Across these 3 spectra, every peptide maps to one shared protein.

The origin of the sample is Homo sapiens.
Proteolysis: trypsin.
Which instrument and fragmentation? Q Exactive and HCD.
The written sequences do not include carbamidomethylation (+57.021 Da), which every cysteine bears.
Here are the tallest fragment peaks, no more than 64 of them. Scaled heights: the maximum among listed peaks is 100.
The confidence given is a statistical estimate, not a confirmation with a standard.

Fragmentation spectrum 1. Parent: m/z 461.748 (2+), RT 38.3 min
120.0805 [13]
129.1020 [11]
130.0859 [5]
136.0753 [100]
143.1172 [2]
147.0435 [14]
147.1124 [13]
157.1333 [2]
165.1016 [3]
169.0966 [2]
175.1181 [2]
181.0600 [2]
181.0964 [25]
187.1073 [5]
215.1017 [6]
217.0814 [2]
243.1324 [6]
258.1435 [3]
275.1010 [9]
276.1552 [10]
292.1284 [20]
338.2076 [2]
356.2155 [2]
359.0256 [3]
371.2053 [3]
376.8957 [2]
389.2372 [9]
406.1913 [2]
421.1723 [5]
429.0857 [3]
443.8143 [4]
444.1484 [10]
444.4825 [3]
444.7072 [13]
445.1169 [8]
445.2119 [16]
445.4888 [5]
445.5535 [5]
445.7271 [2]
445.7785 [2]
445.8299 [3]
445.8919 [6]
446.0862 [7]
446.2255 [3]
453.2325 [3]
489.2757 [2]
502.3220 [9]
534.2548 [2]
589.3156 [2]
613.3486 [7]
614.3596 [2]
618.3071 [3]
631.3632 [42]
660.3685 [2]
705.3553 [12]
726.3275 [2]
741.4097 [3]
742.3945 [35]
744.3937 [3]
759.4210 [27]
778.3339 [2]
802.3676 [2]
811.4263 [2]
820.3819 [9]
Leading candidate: YQELLEK
Est. probability: 0.99
Assigned peaks: 129.1020 = y1-H2O; 130.0859 = y1-NH3; 136.0753 = imm Y; 147.1124 = y1; 243.1324 = int(EL); 258.1435 = y2-H2O; 275.1010 = b2-NH3; 276.1552 = y2; 292.1284 = b2; 338.2076 = int(ELL-H2O); 356.2155 = int(ELL); 371.2053 = y6-H2O++; 389.2372 = y3; 421.1723 = b3; 453.2325 = p-NH3++; 502.3220 = y4; 534.2548 = b4; 613.3486 = y5-H2O; 631.3632 = y5; 741.4097 = y6-H2O; 742.3945 = y6-NH3; 759.4210 = y6

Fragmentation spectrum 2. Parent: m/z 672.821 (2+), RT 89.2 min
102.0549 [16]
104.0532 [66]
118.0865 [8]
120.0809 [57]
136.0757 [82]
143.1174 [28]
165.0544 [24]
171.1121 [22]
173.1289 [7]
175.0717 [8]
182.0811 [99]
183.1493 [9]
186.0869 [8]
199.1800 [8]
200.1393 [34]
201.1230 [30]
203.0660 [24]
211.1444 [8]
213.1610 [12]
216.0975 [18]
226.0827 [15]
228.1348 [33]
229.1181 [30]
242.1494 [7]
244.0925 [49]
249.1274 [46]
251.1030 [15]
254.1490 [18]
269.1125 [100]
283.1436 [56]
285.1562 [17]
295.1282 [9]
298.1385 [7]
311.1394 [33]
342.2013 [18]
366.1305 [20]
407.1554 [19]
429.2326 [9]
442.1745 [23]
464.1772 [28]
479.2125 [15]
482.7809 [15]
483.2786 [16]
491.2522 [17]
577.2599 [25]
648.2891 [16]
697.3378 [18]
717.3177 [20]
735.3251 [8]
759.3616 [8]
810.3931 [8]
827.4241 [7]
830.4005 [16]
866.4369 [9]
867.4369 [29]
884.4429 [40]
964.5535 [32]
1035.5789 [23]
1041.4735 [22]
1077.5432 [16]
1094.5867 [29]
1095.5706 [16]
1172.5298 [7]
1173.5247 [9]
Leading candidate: NEYGIASILDSY
Est. probability: 0.99
Assigned peaks: 102.0549 = imm E; 136.0757 = imm Y; 182.0811 = y1; 216.0975 = a2; 226.0827 = b2-H2O; 242.1494 = int(GIA); 244.0925 = b2; 251.1030 = y2-H2O; 269.1125 = y2; 342.2013 = int(ILD); 366.1305 = y3-H2O; 407.1554 = b3; 429.2326 = int(SILD); 464.1772 = b4; 479.2125 = y4-H2O; 577.2599 = b5; 697.3378 = y6; 717.3177 = b7-H2O; 735.3251 = b7; 830.4005 = b8-H2O

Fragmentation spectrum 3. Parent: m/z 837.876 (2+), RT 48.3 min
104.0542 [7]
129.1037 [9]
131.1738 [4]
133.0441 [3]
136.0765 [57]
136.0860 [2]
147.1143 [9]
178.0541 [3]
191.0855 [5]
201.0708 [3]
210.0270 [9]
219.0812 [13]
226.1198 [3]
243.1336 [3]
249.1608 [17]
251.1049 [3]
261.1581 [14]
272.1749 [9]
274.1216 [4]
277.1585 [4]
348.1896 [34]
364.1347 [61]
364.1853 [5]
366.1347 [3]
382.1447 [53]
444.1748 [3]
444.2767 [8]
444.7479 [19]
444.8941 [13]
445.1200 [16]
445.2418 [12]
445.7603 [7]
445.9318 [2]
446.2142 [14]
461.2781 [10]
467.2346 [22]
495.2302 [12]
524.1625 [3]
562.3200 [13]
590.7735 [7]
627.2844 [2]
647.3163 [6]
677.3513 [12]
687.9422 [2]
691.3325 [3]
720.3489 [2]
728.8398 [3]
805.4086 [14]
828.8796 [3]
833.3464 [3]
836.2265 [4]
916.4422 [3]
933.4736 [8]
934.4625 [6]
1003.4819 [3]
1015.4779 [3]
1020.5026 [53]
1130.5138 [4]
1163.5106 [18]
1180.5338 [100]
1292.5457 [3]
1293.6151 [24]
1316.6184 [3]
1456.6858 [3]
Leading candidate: MSYICSQQDTLSNK
Est. probability: 0.99
Assigned peaks: 104.0542 = imm M; 129.1037 = y1-H2O; 133.0441 = imm C(cam); 136.0765 = imm Y; 147.1143 = y1; 191.0855 = a2; 201.0708 = b2-H2O; 219.0812 = b2; 249.1608 = int(YI-CO); 251.1049 = int(SY); 261.1581 = y2; 274.1216 = int(IC); 277.1585 = int(YI); 348.1896 = y3; 364.1347 = b3-H2O; 382.1447 = b3; 461.2781 = y4; 467.2346 = y8++; 495.2302 = b4; 562.3200 = y5; 590.7735 = y10++; 647.3163 = y11++; 677.3513 = y6; 728.8398 = y12++; 805.4086 = y7; 828.8796 = p-H2O++; 916.4422 = y8-NH3; 933.4736 = y8; 1003.4819 = y9-NH3; 1020.5026 = y9; 1163.5106 = y10-NH3; 1180.5338 = y10; 1293.6151 = y11; 1456.6858 = y12

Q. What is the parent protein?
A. Alpha-fetoprotein (AFP, P02771).

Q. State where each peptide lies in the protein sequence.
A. NEYGIASILDSY (24-35), MSYICSQQDTLSNK (285-298), YQELLEK (377-383).

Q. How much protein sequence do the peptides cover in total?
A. 33 out of 609 residues (5%).